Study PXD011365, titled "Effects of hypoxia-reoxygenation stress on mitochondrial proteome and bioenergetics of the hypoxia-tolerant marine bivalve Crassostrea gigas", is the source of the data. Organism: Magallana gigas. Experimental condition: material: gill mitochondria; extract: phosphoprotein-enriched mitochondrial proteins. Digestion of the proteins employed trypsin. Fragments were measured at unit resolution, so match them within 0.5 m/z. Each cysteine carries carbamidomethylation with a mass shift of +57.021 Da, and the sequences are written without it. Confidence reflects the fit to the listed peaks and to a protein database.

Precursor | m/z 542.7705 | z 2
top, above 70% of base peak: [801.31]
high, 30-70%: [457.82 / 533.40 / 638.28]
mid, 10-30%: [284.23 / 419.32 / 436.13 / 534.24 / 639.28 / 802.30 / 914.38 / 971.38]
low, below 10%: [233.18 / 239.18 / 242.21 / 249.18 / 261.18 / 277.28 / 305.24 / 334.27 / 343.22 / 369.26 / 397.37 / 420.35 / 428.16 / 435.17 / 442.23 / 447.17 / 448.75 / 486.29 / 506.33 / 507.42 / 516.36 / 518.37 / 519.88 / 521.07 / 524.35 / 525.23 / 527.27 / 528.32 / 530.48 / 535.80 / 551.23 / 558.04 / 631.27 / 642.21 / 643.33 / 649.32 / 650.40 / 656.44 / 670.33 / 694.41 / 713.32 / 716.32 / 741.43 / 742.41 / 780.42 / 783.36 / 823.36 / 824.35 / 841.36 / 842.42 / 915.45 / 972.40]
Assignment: LGIYSDMGTK
Est. probability: 99%
Modifications: none; Elemental formula: C47H77N11O16S; Bonds covered: 7 of 9; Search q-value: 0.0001; Observed mass: 1083.526 Da; Residues the ladder does not order: G8-K10
Peak identities: 801.31: y_7, 638.28: y_6, 457.82: y_8++, 533.40: precursor-H2O++, 802.30: y_7 isotope, 284.23: b_3, 971.38: y_9, 914.38: y_8, 436.13: y_4, 639.28: y_6 isotope, 448.75: y_8-H2O++, 551.23: y_5, 447.17: b_4, 915.45: y_8 isotope, 649.32: b_6, 972.40: y_9 isotope, 305.24: y_3, 780.42: b_7, 650.40: b_6 isotope, 783.36: y_7-H2O, 631.27: b_6-H2O